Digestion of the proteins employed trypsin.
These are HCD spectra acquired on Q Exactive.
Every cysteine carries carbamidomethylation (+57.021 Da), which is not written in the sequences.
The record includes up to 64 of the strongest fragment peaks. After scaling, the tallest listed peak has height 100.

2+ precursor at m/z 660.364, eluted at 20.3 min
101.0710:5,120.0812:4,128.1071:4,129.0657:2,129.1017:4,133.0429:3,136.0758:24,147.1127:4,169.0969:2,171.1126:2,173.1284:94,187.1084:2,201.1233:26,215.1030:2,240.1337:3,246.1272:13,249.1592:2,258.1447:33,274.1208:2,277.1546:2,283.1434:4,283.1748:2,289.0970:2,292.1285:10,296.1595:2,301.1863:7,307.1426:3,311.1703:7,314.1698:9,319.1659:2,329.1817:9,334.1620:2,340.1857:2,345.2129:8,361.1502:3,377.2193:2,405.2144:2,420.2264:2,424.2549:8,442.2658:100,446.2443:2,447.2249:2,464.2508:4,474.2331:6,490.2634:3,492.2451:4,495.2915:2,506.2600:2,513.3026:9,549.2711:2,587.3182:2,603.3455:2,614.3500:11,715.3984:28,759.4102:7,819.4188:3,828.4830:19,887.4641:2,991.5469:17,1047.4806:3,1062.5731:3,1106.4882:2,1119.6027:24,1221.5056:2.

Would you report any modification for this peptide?
No modifications to list.

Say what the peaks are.
y1 +K 147.11; y3 +PT 345.21; y4 +P 442.27; y5 +A 513.30; y6 +T 614.35; y7 +T 715.40; y8 +L 828.48; y9 +Y 991.55; y10 +A 1062.57; y11 +G 1119.60; b2 +SI 201.12; b3 +G 258.14; b4 +A 329.18; b5 +Y 492.25; y1-H2O 129.10; y4-H2O 424.25; y5-H2O 495.29; b3-H2O 240.13; b4-H2O 311.17; b5-H2O 474.23; b6-H2O 587.32; a2 173.13; a4 301.19; a5 464.25; int GA-CO 101.07; int GA 129.07; int AP 169.10; int IG 171.11; int YL-CO 249.16; int YL 277.15; int GAY 292.13; int PPT 296.16; int IGAY 405.21; imm(Y) 136.08

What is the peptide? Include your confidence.
#1 SIGAYLTTAPPTK 0.99